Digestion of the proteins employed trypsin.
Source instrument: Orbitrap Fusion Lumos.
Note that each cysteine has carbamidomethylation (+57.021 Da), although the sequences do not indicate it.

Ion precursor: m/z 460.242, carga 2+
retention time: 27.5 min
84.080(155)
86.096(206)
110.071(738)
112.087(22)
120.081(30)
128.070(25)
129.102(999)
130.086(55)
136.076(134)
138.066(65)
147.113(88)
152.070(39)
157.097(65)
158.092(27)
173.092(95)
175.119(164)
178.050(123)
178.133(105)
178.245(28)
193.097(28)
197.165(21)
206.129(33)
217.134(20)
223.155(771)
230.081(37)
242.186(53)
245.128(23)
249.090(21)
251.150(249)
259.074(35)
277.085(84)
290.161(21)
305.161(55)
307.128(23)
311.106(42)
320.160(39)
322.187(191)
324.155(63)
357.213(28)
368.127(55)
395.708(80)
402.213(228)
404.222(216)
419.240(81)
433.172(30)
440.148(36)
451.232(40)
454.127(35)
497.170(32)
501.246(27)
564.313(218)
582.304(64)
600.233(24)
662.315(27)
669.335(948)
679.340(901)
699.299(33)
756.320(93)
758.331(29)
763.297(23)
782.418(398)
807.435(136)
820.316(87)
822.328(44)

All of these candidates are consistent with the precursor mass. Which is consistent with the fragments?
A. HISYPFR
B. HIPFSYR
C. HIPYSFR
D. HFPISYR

Option A.

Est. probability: 0.99
Ion assignments:
86.10: immonium L/I
110.07: immonium H
112.09: immonium R-NH3
120.08: immonium F
136.08: immonium Y
158.09: y1-NH3
175.12: y1
217.13: PF-CO internal
223.16: a2
245.13: PF internal
251.15: b2
305.16: y2-NH3
322.19: y2
402.21: y3-NH3
419.24: y3
451.23: precursor-H2O^2+
501.25: b4
582.30: y4
669.34: y5
782.42: y6
Probable second peptide in the scan: LKDLEFR [z=2] - b2 242.19, b3 357.21, y4 564.31, y5 679.34, y6 807.44